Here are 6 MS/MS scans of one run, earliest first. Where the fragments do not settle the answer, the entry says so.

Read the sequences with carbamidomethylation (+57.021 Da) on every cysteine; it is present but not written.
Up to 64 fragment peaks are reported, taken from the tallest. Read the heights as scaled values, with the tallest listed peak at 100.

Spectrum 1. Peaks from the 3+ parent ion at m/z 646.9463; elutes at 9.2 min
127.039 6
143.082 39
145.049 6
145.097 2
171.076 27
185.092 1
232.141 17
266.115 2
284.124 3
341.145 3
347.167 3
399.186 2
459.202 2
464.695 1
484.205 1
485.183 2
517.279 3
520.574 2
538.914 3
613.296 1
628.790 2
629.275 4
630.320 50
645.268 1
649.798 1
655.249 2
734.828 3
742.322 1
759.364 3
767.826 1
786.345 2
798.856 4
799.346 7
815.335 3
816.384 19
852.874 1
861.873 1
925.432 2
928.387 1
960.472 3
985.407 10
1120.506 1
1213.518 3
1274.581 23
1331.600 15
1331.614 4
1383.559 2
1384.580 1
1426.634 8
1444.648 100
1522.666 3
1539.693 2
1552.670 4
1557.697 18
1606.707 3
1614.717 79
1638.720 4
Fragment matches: -
Possible peptides: no confident match
Measured neutral mass: 1937.817 Da

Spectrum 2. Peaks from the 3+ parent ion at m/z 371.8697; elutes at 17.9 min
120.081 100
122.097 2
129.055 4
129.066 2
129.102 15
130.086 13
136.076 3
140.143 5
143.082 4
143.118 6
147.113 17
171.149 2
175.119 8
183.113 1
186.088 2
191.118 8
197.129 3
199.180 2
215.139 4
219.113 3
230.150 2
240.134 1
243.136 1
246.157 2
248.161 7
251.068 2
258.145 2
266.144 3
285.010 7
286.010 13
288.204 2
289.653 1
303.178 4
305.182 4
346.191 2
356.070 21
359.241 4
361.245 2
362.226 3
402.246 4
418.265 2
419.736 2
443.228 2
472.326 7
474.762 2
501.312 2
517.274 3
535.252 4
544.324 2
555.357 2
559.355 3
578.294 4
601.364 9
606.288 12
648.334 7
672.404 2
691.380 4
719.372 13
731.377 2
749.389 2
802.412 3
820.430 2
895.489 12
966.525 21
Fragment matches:
- 147.113: y1 +K
- 248.161: y2 +T
- 361.245: y3 +L
- 362.226: y6++ +K[+14.0157]GY
- 419.736: y7++ +D
- 895.489: y8 +G
- 966.525: y9 +A
- 219.113: b2 +FA
- 129.102: y1-H2O
- 130.086: y1-NH3
- 230.150: y2-H2O
- 474.762: y9-H2O++
- 191.118: a2
- 129.066: internal AG
- 197.129: internal LT-H2O
- 215.139: internal LT
- 258.145: internal DK[+14.0157]
- 120.081: imm(F)
- 136.076: imm(Y)
Possible peptides:
1. FAGDK[+14.0157]GYLTK (confidence 85%)
Formula: C52H80N12O15; Precursor mass error: +0.6 ppm; Bonds covered: 7 of 9; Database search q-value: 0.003; Taxon: Homo sapiens; Measured neutral mass: 1112.587 Da

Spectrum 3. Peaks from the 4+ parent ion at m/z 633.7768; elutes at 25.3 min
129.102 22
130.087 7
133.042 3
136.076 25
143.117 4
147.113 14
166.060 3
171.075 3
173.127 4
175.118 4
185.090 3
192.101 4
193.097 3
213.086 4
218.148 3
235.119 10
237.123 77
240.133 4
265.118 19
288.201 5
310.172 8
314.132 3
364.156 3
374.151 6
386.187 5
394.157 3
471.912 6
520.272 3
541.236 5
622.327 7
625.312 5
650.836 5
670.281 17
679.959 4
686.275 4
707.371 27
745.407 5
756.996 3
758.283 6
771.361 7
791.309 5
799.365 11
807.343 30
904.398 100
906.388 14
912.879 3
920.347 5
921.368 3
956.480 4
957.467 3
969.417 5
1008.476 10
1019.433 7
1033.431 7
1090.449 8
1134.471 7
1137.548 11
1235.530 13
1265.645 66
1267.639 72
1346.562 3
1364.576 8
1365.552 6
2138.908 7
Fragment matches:
- 147.113: y1 +K
- 218.148: y2 +A
- 541.236: y4 +CY
- 670.281: y5 +E
- 807.343: y6 +H
- 904.398: y7 +P
- 1019.433: y8 +D
- 1090.449: y9 +A
- 364.156: y9+++
- 679.959: y17+++
- 2138.908: y18 +T
- 1134.471: y19++ +E
- 265.118: b2 +TY
- 394.157: b3 +E
- 129.102: y1-H2O
- 130.087: y1-NH3
- 237.123: a2
- 185.090: internal DP-CO
- 213.086: internal DP
- 758.283: internal PHECYA
- 133.042: imm(C(cam))
- 136.076: imm(Y)
Possible peptides:
1. TYETTLEK[+14.0157]CCAAADPHECYAK (confidence 50%)
2. TYETTLEKCCAAAD[+14.0157]PHECYAK (confidence 20%)
3. TYETTLE[+14.0157]KCCAAADPHECYAK (confidence 15%)
Localization is not certain.
Taxon: Homo sapiens; Measured neutral mass: 2531.078 Da

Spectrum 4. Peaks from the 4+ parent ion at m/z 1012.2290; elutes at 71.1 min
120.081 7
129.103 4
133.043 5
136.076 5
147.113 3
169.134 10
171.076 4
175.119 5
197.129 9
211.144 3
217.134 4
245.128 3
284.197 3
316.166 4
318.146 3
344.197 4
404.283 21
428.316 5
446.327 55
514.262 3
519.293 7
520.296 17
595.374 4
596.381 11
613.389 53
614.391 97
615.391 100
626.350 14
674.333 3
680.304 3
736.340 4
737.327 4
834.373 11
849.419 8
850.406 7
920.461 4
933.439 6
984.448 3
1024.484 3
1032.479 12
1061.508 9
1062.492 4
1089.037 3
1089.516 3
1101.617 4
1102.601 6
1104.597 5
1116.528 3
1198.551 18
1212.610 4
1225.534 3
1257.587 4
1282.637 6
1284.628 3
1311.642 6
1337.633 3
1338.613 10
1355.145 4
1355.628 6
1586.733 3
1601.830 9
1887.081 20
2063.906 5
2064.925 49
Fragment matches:
- 175.119: y1 +R
- 674.333: y5
- 834.373: y6 +C
- 933.439: y7 +V
- 1061.508: y8 +Q
- 1198.551: y9 +H
- 1311.642: y10 +I
- 984.448: y15++
- 2064.925: y16 +P
- 1089.516: y17++ +L
- 1355.145: y22++
- 736.340: b7
- 849.419: b8 +L
- 920.461: b9 +A
- 1337.633: b13
- 284.197: internal LGL
- 316.166: internal PFA
- 344.197: internal PVF
- 120.081: imm(F)
- 133.043: imm(C(cam))
- 136.076: imm(Y)
Possible peptides:
1. AHNQDLGLAGSCLPVFSTLPFAYCN[+0.9840]IHQVCHYAQR (confidence 85%)
Formula: C178H265N51O52S3; Precursor mass error: +1.2 ppm; Bonds covered: 14 of 34; Taxon: Homo sapiens; Measured neutral mass: 4044.887 Da

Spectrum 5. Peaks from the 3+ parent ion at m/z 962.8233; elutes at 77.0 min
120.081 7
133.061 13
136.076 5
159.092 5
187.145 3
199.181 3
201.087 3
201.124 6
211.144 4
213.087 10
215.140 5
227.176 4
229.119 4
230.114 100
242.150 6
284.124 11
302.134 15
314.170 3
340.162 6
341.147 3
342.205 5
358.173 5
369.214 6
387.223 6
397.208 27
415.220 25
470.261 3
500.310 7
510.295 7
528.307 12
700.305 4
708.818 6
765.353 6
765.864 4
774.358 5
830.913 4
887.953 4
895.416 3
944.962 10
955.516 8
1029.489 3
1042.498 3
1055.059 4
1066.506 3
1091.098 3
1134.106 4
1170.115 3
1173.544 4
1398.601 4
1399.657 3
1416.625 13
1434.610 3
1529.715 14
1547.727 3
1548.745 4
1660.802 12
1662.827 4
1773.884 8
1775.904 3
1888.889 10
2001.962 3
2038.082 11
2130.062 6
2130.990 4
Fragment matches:
- 955.516: y16++
- 2038.082: y17 +Q
- 1134.106: y19++ +TQ
- 230.114: b2 +QT
- 1660.802: b14
- 830.913: b14++
- 1773.884: b15 +L
- 415.220: y7-H2O++
- 213.087: b2-NH3
- 341.147: b3-H2O
- 340.162: internal TQQ-H2O
- 358.173: internal TQQ
Possible peptides:
1. QTEM[+15.9949]LTQQRDTAIQLQHQCALSLR via the M+1 peak (confidence 25%)
Measured neutral mass: 2885.448 Da (M+1 peak)

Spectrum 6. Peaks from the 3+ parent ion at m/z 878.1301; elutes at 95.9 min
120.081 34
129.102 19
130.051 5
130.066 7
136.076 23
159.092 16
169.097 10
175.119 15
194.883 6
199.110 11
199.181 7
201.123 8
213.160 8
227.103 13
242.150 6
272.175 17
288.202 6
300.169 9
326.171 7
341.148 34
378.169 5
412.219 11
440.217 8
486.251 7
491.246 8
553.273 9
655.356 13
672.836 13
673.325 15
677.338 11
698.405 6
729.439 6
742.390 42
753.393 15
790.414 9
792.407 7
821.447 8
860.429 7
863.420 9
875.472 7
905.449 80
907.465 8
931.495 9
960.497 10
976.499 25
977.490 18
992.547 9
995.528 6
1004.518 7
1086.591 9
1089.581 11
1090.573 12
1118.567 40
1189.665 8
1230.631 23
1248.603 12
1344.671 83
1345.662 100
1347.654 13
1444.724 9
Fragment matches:
- 175.119: y1 +R
- 288.202: y2 +L
- 655.356: y5 +FGY
- 742.390: y6 +S
- 905.449: y7 +Y
- 1004.518: y8 +V
- 1118.567: y9 +N
- 1344.671: y11 +PE
- 672.836: y11++
- 300.169: b2 +WL
- 486.251: b3 +W
- 976.499: b7
- 1089.581: b8 +L
- 272.175: a2
- 199.110: internal PE-CO
- 213.160: internal VL
- 227.103: internal PE
- 326.171: internal VPE
- 341.148: internal PEN
- 378.169: internal DYV
- 440.217: internal VPEN
- 120.081: imm(F)
- 136.076: imm(Y)
- 159.092: imm(W)
Possible peptides:
1. WLWLDYVLVVPENVYSFGYLR via the M+1 peak (confidence 99%)
Formula: C131H183N27O31; Bonds covered: 12 of 20; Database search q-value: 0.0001; Taxon: Homo sapiens; Measured neutral mass: 2631.368 Da (M+1 peak)

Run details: Material from Homo sapiens was analysed. Sample details: material: laser-microdissected glomeruli (FFPE kidney biopsy). Digested with trypsin.